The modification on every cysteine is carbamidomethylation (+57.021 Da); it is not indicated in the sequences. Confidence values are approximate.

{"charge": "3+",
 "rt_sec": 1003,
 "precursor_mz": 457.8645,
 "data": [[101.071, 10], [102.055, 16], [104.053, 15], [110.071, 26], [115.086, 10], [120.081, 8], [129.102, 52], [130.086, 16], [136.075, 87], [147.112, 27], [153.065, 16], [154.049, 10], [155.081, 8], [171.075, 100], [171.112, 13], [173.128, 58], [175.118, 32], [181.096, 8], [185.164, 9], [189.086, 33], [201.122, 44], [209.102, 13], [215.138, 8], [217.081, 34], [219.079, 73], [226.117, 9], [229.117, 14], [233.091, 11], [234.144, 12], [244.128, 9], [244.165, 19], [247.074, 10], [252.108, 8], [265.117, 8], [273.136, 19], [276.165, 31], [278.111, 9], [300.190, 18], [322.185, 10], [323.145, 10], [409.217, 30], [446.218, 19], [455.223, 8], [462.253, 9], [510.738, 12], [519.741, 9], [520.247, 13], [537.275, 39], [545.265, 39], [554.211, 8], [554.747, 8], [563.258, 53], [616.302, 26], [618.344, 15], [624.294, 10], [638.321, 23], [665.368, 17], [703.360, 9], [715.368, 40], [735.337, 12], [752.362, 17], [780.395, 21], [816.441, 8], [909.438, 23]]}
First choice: DMSEEDKQSFR [99%]
Modifications: none; Formula: C55H86N16O23S; Error: -4.1 ppm; Precursor neutral mass: 1370.572 Da; Residues whose order the peaks leave open: D1-M2
Ions assigned:
- y1, 175.118
- y2, 322.185
- y3, 409.217
- y4, 537.275
- y5, 665.368
- y6, 780.395
- y7, 909.438
- y7^2, 455.223
- y8^2, 519.741
- y9^2, 563.258
- b2, 247.074
- y4-NH3, 520.247
- y7-H2O^2, 446.218
- y8-H2O^2, 510.738
- y9-NH3^2, 554.747
- a2, 219.079
- imm(Q), 101.071
- imm(E), 102.055
- imm(M), 104.053
- imm(F), 120.081

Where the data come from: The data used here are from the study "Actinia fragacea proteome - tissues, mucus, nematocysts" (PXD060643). organism=Actinia fragacea. The sample: extract: SDT buffer protein extract, trypsin digest. Digestion: trypsin. Instrument used: Q Exactive HF. Fragmentation used: HCD.